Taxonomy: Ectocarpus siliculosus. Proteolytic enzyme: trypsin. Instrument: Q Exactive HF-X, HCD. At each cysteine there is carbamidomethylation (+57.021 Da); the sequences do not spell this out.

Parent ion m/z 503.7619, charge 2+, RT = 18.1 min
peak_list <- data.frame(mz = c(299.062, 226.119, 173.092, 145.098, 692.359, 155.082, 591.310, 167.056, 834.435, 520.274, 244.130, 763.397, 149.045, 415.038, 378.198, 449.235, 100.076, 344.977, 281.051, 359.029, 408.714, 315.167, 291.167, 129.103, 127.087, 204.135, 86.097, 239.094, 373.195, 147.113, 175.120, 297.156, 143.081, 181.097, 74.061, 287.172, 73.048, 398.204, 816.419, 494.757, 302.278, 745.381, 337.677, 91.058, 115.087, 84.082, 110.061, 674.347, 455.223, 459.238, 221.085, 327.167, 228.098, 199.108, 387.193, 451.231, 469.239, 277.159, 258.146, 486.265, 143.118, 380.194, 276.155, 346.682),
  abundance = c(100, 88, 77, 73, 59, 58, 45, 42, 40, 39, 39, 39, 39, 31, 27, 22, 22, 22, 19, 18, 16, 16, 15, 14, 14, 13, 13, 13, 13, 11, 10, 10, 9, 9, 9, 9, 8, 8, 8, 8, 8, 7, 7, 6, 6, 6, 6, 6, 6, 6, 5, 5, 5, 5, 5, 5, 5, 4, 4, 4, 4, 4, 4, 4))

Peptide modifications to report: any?
Nope.

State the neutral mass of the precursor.
A neutral mass of 1005.509 Da follows from (m/z − 1.00728) × 2.

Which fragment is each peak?
y1 +K: 147.113
y2 +G: 204.135
y3 +S: 291.167
y4 +S: 378.198
y5 +A: 449.235
y6 +A: 520.274
y7 +A: 591.310
y8 +T: 692.359
y8++: 346.682
y9 +A: 763.397
y10 +A: 834.435
b2 +AT: 173.092
b3 +A: 244.130
b4 +A: 315.167
y1-H2O: 129.103
y8-H2O: 674.347
y8-H2O++: 337.677
y9-H2O: 745.381
y9-H2O++: 373.195
y10-H2O: 816.419
y10-H2O++: 408.714
y11-H2O++: 459.238
b2-H2O: 155.082
b3-H2O: 226.119
b4-H2O: 297.156
b5-H2O: 398.204
b6-H2O: 469.239
a2: 145.098
a4: 287.172
p-H2O++: 494.757
internal AA-CO: 115.087
internal AA: 143.081
imm. T: 74.061
imm. K-NH3: 84.082

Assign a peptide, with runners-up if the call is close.
ATAATAAASSGK, probability 0.99

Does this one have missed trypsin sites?
None.